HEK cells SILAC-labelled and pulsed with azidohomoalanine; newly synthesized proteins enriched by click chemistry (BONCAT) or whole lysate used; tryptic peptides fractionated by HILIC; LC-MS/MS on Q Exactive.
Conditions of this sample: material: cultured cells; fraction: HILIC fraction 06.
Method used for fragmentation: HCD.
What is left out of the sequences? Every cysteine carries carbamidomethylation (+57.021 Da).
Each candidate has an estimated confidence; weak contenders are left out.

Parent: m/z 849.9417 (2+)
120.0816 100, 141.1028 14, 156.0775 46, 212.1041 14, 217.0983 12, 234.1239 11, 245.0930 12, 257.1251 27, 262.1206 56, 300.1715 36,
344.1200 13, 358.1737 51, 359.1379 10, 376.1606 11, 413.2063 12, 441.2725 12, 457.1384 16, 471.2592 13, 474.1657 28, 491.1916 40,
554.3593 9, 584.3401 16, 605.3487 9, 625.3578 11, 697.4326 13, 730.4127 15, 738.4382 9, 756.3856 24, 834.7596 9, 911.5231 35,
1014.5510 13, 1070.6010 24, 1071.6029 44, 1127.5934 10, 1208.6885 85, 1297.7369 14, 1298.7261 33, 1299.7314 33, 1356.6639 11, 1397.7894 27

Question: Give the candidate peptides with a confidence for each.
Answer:
#1 FNNDPSIDVLLLTTH (prob. 99%)

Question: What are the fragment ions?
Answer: 156.0775: y1, 257.1251: y2, 358.1737: y3, 471.2592: y4, 584.3401: y5, 697.4326: y6, 911.5231: y8, 1208.6885: y11, 262.1206: b2, 376.1606: b3, 491.1916: b4, 245.0930: b2-NH3, 359.1379: b3-NH3, 474.1657: b4-NH3, 234.1239: a2, 344.1200: internal NND, 413.2063: internal DPSI, 441.2725: internal IDVL, 625.3578: internal PSIDVL, 120.0816: imm. F

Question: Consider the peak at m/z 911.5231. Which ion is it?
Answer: The peak at m/z 911.5231 is the ion y8, which here means the last 8 residues (DVLLLTTH), charge 1+.

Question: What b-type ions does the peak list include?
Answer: b2, b3 and b4.

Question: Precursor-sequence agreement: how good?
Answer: The theoretical m/z is 849.9385, which gives an error of +3.8 ppm.